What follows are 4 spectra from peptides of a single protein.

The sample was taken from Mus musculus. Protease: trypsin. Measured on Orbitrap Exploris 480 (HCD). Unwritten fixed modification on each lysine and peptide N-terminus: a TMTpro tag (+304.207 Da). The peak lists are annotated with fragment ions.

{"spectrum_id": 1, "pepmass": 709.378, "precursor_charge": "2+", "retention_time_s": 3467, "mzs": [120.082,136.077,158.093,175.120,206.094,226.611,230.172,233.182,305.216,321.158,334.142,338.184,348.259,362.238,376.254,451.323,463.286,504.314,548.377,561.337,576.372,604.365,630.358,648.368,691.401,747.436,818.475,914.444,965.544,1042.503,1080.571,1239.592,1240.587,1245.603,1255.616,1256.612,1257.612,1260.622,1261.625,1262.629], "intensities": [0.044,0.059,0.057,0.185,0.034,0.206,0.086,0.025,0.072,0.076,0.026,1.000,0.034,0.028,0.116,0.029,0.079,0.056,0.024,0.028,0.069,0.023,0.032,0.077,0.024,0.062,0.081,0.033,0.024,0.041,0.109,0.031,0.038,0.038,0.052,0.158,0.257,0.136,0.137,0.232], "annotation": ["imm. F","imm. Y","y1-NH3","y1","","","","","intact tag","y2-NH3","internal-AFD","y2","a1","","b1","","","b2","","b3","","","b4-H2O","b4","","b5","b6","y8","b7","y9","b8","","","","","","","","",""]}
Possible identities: {"AQGSVAFDYR": "99%"}

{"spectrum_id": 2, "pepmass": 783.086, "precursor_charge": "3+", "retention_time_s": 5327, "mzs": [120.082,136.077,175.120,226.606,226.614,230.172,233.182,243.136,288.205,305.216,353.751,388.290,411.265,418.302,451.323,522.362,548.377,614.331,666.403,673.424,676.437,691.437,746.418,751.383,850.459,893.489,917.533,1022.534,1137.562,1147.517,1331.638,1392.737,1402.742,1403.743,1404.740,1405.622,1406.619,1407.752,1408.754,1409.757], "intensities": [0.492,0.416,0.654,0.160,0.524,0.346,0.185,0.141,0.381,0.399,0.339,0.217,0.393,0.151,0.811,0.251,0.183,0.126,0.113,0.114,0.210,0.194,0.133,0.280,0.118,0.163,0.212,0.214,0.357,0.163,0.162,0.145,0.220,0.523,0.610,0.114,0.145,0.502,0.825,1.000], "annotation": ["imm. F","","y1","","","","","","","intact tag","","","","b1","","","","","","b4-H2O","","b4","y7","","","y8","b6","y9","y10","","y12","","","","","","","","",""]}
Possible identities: {"LVSSPEVGHDEFSTQALAR": "99%"}

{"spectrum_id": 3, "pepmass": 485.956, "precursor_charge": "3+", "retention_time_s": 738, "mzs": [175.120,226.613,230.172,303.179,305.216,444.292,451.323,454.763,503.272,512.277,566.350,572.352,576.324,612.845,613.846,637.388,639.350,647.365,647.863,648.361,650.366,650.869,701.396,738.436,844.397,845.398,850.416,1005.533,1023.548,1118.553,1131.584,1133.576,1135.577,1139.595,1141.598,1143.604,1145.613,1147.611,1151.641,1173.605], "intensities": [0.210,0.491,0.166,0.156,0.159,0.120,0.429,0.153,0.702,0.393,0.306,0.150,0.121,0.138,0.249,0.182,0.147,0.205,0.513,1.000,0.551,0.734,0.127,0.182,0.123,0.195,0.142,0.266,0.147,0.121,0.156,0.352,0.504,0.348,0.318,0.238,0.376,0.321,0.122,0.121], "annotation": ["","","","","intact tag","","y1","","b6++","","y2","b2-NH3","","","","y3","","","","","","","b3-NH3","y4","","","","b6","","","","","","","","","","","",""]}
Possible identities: {"RQETADK": "99%"}

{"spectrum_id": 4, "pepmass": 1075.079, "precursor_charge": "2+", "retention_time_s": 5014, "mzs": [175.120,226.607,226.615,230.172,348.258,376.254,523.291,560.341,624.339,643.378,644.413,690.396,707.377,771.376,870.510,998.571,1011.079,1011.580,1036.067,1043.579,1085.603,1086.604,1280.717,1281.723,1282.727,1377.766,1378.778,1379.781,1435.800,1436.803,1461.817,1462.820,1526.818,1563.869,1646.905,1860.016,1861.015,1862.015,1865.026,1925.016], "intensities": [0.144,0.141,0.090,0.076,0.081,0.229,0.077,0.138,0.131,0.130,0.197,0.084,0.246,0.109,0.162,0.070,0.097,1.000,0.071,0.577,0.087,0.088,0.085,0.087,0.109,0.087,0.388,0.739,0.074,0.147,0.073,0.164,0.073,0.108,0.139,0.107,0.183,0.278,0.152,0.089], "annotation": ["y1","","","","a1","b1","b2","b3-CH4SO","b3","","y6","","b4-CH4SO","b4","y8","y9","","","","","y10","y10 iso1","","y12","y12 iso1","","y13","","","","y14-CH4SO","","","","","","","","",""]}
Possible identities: {"AM(+15.99)TM(+15.99)PPVSQPEGSIVLR": "99%"}

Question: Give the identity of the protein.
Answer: Spectrin beta chain (Sptbn2, Q68FG2).